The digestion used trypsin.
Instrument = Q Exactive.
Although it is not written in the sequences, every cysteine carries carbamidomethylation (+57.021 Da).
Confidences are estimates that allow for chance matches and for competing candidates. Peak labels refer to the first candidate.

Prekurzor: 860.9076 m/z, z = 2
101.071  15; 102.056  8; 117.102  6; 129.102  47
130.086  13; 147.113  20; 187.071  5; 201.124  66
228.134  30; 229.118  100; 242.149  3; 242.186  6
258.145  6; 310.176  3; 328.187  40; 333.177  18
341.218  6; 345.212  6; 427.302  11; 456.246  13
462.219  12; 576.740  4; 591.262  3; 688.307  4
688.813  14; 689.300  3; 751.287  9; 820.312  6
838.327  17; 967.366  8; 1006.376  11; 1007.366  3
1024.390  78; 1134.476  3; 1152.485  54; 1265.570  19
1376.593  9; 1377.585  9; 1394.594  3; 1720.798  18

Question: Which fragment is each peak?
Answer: 101.071 imm Q | 102.056 imm E | 129.102 y1-H2O | 130.086 y1-NH3 | 147.113 y1 | 187.071 GE internal | 201.124 a2 | 228.134 VQ internal | 229.118 b2 | 242.149 QL internal | 242.186 LK internal | 258.145 y2-H2O | 310.176 b3-H2O | 328.187 b3 | 333.177 y3 | 341.218 LVQ internal | 456.246 b4 | 462.219 y4 | 591.262 y5 | 688.307 y12-H2O++ | 751.287 y6 | 820.312 y7-H2O | 838.327 y7 | 967.366 y8 | 1006.376 y9-H2O | 1007.366 y9-NH3 | 1024.390 y9 | 1134.476 y10-H2O | 1152.485 y10 | 1265.570 y11 | 1376.593 y12-NH3 | 1377.585 y12-NH3 iso1 | 1720.798 p

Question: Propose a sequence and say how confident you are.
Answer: DLVQLKGESCEEGEK (secure)

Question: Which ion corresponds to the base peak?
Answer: Ion: b2. m/z: 229.118. Corresponds to the first 2 residues (DL), charge 1+.

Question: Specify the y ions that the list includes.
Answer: y1, y3, y4, y5, y6, y7, y8, y9, y10 and y11.